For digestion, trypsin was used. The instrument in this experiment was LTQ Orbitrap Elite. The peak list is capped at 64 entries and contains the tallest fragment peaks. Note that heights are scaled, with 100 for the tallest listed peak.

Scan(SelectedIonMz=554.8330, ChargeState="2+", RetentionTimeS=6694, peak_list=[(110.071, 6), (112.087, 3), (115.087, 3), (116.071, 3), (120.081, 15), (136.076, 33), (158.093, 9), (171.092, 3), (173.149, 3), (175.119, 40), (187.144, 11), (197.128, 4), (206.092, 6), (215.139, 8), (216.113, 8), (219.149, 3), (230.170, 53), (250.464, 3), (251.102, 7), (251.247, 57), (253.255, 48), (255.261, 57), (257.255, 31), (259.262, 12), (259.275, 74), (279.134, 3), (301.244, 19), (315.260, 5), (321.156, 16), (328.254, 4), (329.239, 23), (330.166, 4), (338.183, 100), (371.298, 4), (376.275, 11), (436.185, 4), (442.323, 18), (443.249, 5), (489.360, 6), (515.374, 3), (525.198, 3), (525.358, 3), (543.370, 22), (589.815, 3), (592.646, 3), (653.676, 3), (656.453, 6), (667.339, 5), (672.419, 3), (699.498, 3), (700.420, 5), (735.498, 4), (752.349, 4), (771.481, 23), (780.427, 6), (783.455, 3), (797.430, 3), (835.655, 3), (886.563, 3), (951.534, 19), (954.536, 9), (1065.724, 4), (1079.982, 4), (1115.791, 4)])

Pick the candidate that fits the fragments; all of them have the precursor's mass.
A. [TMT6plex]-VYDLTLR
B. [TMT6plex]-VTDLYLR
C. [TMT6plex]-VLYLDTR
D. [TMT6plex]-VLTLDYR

(D)
Matched b and y ions per candidate: 3 for A, 3 for B, 5 for C and 9 for D.

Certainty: fairly confident, 95%
Peak labels: 175.119 [y1], 338.183 [y2], 667.339 [y5], 780.427 [y6], 329.239 [b1], 442.323 [b2], 543.370 [b3], 656.453 [b4], 771.481 [b5], 158.093 [y1-NH3], 321.156 [y2-NH3], 436.185 [y3-NH3], 525.358 [b3-H2O], 301.244 [a1], 515.374 [a3], 330.166 [int TLD], 443.249 [int LTLD], 112.087 [imm. R-NH3], 136.076 [imm. Y], 230.170 [intact tag]